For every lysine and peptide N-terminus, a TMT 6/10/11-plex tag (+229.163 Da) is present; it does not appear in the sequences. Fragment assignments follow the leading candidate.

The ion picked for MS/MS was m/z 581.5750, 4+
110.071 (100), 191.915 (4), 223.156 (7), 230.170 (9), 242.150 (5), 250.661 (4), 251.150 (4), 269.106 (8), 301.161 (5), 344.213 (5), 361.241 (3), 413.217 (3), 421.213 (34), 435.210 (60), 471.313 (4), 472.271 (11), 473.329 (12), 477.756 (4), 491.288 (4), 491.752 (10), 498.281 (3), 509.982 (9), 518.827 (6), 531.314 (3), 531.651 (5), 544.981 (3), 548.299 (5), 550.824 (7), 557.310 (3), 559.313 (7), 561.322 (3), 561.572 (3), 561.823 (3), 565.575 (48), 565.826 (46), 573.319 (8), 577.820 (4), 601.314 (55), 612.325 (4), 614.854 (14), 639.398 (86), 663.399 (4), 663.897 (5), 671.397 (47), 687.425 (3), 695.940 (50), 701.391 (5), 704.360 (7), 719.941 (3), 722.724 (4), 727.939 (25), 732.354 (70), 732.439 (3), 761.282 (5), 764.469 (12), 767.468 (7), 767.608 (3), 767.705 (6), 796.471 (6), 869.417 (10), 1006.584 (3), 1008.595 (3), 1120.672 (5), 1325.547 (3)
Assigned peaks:
473.329,y2 +PK
550.824,y7++
614.854,y8++ +Q
671.397,y9++ +L
727.939,y10++ +I
796.471,y11++ +H
531.314,y11+++
344.213,b1 +N
472.271,b2 +Q
601.314,b3 +E
732.354,b4 +M
869.417,b5 +H
435.210,b5++
491.752,b6++ +I
548.299,b7++ +L
612.325,b8++ +Q
498.281,b10+++ +IR
518.827,y7-CH4SO++
639.398,y9-CH4SO++
695.940,y10-CH4SO++
764.469,y11-CH4SO++
573.319,a3
704.360,a4
565.575,precursor-CH4SO++++
223.156,int HI-CO
242.150,int LQ
251.150,int HI
269.106,int MH
110.071,H immonium
230.170,whole tag
531.651,y11+++ iso1
565.826,precursor-CH4SO++++ iso1
Possible sequences:
* NQEMHILQIRPNM(+15.99)PK (confidence 99%)
Modifications: oxidation on M13
Calculated mass: 2322.2706 Da
Error: +0.1 ppm
Explained intensity: 82%
Bond coverage: 10 of 14
Order not fixed by the main ion series: I9-R10, P11-M13, P14-K15

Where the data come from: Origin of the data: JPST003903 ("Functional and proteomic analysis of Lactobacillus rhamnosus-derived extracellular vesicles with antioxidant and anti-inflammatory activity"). The sample was taken from Lacticaseibacillus rhamnosus. The study compares the proteomes of naturally secreted extracellular vesicles (EVs) and artificially generated cell-derived vesicles (CDVs) from a water kefir isolate of Lactobacillus rhamnosus. The vesicle types were also compared in antioxidant and anti-inflammatory cell assays. Six samples were TMT 6-plex labelled and pooled into one LC-MS/MS run. Sample details: strain: BS-Pro-8 (KCTC 15876BP); material: bacterial vesicles (extracellular vesicles and cell-derived vesicles, pooled); method: TMT 6-plex, nano-LC C18, Orbitrap Exploris 480; tmt channels: extracellular vesicles and cell-derived vesicles. Protein digestion was performed with trypsin. Precursors were fragmented using HCD.